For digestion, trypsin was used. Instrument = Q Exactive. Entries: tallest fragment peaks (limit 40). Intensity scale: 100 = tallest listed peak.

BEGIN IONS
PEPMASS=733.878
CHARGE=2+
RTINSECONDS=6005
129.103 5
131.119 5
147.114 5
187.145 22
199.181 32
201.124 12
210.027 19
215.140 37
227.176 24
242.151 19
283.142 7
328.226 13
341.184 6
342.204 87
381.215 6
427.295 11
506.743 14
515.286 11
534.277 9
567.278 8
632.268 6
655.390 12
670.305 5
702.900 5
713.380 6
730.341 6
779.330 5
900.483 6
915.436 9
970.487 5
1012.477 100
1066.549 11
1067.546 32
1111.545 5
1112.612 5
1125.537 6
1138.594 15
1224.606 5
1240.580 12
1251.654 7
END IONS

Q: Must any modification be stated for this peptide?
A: Modifications to report: none.

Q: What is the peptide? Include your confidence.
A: LLDIPGQYGEFSK [0.99]

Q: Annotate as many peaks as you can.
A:
ion	m/z
y(1)	147.114
y(3)	381.215
y(5)	567.278
y(6)	730.341
y(8)	915.436
y(9)	1012.477
y(9)²⁺	506.743
y(11)	1240.580
b(2)	227.176
b(3)	342.204
b(8)	900.483
y(1)-H2O	129.103
a(2)	199.181
int(PGQ)	283.142
int(PGQYGE)	632.268